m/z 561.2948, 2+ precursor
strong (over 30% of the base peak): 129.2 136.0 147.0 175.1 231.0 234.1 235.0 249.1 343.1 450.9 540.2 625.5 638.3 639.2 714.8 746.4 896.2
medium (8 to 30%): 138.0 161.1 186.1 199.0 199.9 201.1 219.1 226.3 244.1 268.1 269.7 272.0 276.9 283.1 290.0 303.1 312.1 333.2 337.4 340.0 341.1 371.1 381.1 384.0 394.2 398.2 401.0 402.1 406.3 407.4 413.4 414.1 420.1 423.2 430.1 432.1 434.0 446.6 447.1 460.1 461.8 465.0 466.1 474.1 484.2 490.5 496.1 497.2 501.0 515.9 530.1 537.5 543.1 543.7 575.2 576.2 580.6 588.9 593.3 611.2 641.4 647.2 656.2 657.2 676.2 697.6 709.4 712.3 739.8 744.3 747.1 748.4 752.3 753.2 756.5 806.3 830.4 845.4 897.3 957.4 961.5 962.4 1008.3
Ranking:
1. EFVTTNPVSK, probability 90%
Modifications: none; Molecular formula: C50H80N12O17; Monoisotopic mass: 1120.5764 Da; Precursor mass error: -1.2 ppm; Explained intensity: 13%; Bonds covered: 6 of 9; Precursor neutral mass: 1120.575 Da; Residues whose order the peaks leave open: E1-F2, T4-N6
Peak annotations: y1 = 147.0 | y2 = 234.1 | y3 = 333.2 | y4 = 430.1 | y7 = 746.4 | y8 = 845.4 | b9-H2O = 957.4 | a2 = 249.1

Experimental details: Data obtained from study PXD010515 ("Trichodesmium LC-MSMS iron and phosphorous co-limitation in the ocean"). The sample originates from Trichodesmium erythraeum IMS101. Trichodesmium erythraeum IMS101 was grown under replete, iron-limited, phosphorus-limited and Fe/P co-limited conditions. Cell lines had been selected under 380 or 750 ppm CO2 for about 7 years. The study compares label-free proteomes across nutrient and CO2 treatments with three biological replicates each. The sample: strain: IMS101. Cleavage enzyme: trypsin. The instrument was Orbitrap Fusion. Fragment tolerance: 0.5 m/z.